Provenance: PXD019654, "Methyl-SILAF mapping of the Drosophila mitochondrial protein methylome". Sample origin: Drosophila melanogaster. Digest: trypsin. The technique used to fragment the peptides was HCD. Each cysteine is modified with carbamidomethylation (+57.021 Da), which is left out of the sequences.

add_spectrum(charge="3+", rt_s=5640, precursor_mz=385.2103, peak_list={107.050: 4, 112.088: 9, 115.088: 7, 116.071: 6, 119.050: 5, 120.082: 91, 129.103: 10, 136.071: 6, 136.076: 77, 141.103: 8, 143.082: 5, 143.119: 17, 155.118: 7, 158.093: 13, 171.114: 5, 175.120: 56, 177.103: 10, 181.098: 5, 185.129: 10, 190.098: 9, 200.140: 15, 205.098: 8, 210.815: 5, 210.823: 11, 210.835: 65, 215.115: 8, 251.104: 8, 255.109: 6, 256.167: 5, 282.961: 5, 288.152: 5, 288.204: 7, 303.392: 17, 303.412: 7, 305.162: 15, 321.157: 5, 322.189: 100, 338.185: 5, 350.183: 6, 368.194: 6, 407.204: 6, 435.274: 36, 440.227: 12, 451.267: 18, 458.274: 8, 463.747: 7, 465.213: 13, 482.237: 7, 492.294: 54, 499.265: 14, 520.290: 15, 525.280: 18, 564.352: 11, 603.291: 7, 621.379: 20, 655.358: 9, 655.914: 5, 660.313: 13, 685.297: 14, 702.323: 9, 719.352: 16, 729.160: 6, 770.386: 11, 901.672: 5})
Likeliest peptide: NLRDYGLFR - 99%
Mods: none
Molecular formula: C52H80N16O14
Calculated monoisotopic mass: 1152.6040 Da
Matched intensity: 57%
Precursor neutral mass: 1152.609 Da
Stretches of unproven order: none
Matched peaks: y1 at 175.120, y2 at 322.189, y3 at 435.274, y4 at 492.294, y5 at 655.358, y6 at 770.386, y7^2 at 463.747, y8^2 at 520.290, b4 at 499.265, b6 at 719.352, y1-NH3 at 158.093, y2-NH3 at 305.162, b4-NH3 at 482.237, b6-NH3 at 702.323, a2 at 200.140, int GL-CO at 143.119, int GL at 171.114, immonium R-NH3 at 112.088, immonium F at 120.082, immonium Y at 136.076